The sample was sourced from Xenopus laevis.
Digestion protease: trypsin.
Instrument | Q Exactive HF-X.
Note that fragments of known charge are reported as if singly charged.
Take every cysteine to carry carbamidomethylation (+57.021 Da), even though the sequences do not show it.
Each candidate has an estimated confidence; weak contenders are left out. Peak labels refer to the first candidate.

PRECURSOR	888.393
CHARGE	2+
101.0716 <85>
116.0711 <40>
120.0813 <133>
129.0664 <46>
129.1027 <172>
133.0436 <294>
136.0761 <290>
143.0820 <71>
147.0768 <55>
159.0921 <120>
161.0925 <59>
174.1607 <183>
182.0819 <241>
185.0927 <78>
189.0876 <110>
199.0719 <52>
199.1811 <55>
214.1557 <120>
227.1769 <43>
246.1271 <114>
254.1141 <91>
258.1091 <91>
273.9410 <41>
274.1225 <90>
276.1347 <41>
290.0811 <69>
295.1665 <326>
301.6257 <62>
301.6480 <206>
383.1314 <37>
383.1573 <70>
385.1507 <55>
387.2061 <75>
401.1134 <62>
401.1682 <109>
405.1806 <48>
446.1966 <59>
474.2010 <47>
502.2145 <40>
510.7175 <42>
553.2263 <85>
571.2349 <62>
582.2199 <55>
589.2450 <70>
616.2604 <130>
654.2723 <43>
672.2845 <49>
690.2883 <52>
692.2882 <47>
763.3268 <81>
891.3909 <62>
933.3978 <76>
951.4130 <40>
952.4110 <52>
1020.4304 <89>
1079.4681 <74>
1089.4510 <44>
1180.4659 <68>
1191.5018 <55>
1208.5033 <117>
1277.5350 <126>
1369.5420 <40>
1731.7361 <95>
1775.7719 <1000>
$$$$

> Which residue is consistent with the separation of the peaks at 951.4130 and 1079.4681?
Here the gap is 128.0551, a match for glutamine (Q) with its residue mass of 128.0586.

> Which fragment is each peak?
{"182.0819": "y1+", "295.1665": "y2+", "189.0876": "b2+", "589.2450": "b6+", "690.2883": "b7+", "951.4130": "b9+", "1079.4681": "b10+", "1208.5033": "b11+", "571.2349": "b6-H2O+", "672.2845": "b7-H2O+", "933.3978": "b9-H2O+", "1191.5018": "b11-NH3+", "161.0925": "a2+", "387.2061": "CLL internal", "401.1682": "PSSE internal", "405.1806": "FQE internal", "502.2145": "PSSET internal", "616.2604": "PSSETN internal", "101.0716": "imm Q", "120.0813": "imm F", "133.0436": "imm C(cam)", "136.0761": "imm Y"}

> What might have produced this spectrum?
STPSSETNFQECLLY
How sure: 99%
Other candidates: none in contention